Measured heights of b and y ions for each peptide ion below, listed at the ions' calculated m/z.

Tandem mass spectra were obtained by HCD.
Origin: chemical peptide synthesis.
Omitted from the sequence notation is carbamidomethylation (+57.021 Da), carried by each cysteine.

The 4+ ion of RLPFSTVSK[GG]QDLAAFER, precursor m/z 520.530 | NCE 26
175.119	7	y1
226.119	6	y3^2+
261.637	10	y4^2+
270.192	20	b2
297.156	8	y5^2+
301.176	3	b5^2+
304.162	13	y2
353.698	2	y6^2+
367.245	2	b3
401.235	3	b7^2+
444.751	4	b8^2+
451.230	49	y3
458.577	2	b11^3+
496.272	2	b12^3+
514.314	33	b4
522.267	88	y4
593.304	100	y5
596.309	11	y9^2+
601.346	20	b5
629.849	4	b10^2+
639.826	60	y10^2+
687.362	70	b11^2+
689.360	26	y11^2+
702.393	39	b6
706.388	12	y6
739.884	10	y12^2+
743.904	18	b12^2+
779.423	7	b13^2+
783.400	9	y13^2+
801.462	17	b7
814.941	2	b14^2+
821.415	12	y7
888.494	6	b8
949.474	10	y8

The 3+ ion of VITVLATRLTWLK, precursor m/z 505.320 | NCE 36
147.113	87	y1
213.160	59	b2
260.197	49	y2
314.207	24	b3
446.276	16	y3
494.801	11	y8^2+
547.324	6	y4
551.343	49	y9^2+
600.877	32	y10^2+
651.401	78	y11^2+
660.408	5	y5
707.943	6	y12^2+
816.509	6	y6
917.557	25	y7
988.594	79	y8
1101.678	100	y9
1200.746	9	y10
1301.794	3	y11

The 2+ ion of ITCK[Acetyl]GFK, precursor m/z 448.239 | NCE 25
147.113	5	y1
215.139	24	b2
294.181	2	y2
341.173	7	y5^2+
351.203	7	y3
391.697	16	y6^2+
521.308	9	y4
681.339	78	y5
782.387	100	y6